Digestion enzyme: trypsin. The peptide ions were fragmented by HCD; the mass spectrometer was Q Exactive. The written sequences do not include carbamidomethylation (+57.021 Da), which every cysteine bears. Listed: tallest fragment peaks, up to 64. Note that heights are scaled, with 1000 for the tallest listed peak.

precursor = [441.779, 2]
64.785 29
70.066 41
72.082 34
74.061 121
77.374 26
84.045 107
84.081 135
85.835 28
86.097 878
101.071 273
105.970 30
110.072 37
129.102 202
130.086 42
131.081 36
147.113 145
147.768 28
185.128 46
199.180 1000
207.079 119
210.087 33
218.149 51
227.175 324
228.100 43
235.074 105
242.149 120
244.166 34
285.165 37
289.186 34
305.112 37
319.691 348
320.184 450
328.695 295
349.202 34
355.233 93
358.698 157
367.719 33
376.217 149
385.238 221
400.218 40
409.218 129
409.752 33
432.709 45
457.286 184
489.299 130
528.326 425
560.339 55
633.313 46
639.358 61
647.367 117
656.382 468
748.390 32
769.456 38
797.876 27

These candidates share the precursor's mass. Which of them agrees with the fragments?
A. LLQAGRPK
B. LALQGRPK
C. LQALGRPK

A
Number of matched b and y ions: 9 for A, 6 for B and 6 for C.

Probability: 0.99
Matched peaks: imm P = 70.066, imm Q-NH3 = 84.045, imm K-NH3 = 84.081, imm L/I = 86.097, imm Q = 101.071, y1-H2O = 129.102, y1-NH3 = 130.086, y1 = 147.113, a2 = 199.180, b2 = 227.175, int LQ = 242.149, y2 = 244.166, int AGR = 285.165, y6-NH3^2 = 320.184, y6^2 = 328.695, b3 = 355.233, y7^2 = 385.238, y4 = 457.286, y5 = 528.326, y6-NH3 = 639.358, y6 = 656.382